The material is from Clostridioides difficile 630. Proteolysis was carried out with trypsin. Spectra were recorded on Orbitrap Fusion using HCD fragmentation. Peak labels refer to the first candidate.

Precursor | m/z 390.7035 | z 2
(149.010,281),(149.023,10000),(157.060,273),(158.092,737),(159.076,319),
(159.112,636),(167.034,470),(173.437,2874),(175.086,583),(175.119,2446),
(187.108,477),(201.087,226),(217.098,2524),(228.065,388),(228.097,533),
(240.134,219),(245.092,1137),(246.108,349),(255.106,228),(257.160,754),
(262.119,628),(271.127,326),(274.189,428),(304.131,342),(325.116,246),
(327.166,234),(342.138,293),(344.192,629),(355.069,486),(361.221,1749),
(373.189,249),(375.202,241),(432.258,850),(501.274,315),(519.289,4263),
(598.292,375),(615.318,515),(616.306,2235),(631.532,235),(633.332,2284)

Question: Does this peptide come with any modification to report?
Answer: None to report.

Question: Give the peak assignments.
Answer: y1 at 175.119 | y2 at 274.189 | y3 at 361.221 | y4 at 432.258 | y5 at 519.289 | y6 at 633.332 | b2 at 262.119 | y1-NH3 at 158.092 | y2-NH3 at 257.160 | y3-NH3 at 344.192 | y5-H2O at 501.274 | y6-H2O at 615.318 | y6-NH3 at 616.306 | b2-NH3 at 245.092 | internal-SA at 159.076 | internal-SV-CO at 159.112 | internal-SV at 187.108 | internal-SAS-H2O at 228.097 | internal-SAS at 246.108

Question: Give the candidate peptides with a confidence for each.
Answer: {"FNSASVR": 0.99}

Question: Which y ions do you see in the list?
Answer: y1, y2, y3, y4, y5 and y6.

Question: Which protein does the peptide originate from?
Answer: Glycosyltransferase (CD630_02400, Q18CX6), residues 108 to 114.

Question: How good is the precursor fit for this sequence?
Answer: Calculated m/z 390.7036 implies an error of -0.2 ppm.

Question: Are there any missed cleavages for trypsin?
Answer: None.